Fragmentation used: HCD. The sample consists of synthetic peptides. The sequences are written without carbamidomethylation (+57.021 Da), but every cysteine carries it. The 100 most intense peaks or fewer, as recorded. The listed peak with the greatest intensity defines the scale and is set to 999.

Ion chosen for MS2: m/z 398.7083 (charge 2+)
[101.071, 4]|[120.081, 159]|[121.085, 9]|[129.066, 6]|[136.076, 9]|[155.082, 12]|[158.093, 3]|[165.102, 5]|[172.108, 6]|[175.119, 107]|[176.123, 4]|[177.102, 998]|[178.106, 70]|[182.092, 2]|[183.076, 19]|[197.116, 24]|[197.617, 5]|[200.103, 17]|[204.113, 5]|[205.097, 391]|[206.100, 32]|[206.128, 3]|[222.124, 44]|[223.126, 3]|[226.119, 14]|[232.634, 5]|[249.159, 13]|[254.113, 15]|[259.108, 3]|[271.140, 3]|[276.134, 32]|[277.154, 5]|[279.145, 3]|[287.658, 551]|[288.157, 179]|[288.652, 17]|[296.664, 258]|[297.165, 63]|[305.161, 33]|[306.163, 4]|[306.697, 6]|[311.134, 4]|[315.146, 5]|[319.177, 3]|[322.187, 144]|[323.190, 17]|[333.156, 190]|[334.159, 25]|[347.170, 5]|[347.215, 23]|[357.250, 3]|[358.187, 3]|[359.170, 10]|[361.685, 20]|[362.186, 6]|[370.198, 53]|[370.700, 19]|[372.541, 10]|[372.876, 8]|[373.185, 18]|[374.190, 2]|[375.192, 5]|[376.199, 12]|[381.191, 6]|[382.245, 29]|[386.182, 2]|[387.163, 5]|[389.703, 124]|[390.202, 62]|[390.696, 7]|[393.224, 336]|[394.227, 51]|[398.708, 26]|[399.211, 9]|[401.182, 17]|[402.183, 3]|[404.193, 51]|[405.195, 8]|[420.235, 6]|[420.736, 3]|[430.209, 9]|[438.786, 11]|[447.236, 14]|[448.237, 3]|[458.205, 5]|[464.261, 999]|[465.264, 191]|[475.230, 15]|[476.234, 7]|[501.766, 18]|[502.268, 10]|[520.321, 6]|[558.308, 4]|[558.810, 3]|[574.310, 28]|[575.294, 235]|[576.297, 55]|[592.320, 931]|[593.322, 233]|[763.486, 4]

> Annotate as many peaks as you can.
175.119 y1 +R, 322.187 y2 +F, 393.224 y3 +A, 464.261 y4 +A, 232.634 y4++, 592.320 y5 +Q, 296.664 y5++, 370.198 y6++ +F, 205.097 b2 +GF, 333.156 b3 +Q, 404.193 b4 +A, 475.230 b5 +A, 158.093 y1-NH3, 376.199 y3-NH3, 447.236 y4-NH3, 575.294 y5-NH3, 361.685 y6-NH3++, 315.146 b3-H2O, 386.182 b4-H2O, 387.163 b4-NH3, 458.205 b5-NH3, 177.102 a2, 305.161 a3, 389.703 precursor-H2O++, 398.708 precursor++, 172.108 QA-CO internal, 200.103 QA internal, 271.140 QAA internal, 276.134 FQ internal, 347.170 FQA internal, 101.071 imm Q, 120.081 imm F, 121.085 imm F 13C, 176.123 y1 13C, 178.106 a2 13C, 206.100 b2 13C, 297.165 y5++ 13C, 306.163 a3 13C, 323.190 y2 13C, 334.159 b3 13C, 362.186 y6-NH3++ 13C, 370.700 y6++ 13C, 390.202 precursor-H2O++ 13C, 394.227 y3 13C, 399.211 precursor++ 13C, 405.195 b4 13C, 448.237 y4-NH3 13C, 465.264 y4 13C, 476.234 b5 13C, 576.297 y5-NH3 13C, 593.322 y5 13C

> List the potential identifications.
GFQAAFR - almost certain

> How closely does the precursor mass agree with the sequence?
Calculated m/z 398.7087 implies an error of -0.9 ppm.

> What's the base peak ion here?
At m/z 464.261: y4, corresponding to the last 4 residues (AAFR), charge 1+.

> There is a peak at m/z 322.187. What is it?
The peak at m/z 322.187 belongs to y2, i.e. the last 2 residues (FR), charge 1+.

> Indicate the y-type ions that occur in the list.
y1, y2, y3, y4, y5 and y6.